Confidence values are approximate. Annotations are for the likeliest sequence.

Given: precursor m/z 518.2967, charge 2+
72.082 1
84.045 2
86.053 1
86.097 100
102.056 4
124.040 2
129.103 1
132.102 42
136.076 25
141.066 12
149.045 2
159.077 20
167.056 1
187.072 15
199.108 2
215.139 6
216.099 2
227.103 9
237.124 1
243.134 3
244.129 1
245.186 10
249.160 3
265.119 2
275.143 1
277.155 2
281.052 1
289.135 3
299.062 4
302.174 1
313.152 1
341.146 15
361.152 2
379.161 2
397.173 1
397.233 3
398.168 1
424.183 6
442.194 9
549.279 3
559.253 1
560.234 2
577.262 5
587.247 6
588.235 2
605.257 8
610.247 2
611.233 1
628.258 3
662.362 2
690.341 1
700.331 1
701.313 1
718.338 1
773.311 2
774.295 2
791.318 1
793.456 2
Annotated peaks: 84.045 immonium E-H2O; 86.097 immonium L/I; 102.056 immonium E; 132.102 y1; 199.108 int(EP-CO); 215.139 a2; 227.103 int(EP); 243.134 b2; 245.186 y2; 397.233 y7++; 549.279 int(PSINH); 662.362 int(PSINHI); 793.456 y7
Proposed sequence: IEPSINHIL
Assignment confidence: long shot, 30%
Other possibilities: TNPTYTLII (long shot, 15%)
The evidence is split between these peptides.

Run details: Species: Homo sapiens. Protease: none. Recorded with HCD fragmentation (instrument: Q Exactive HF).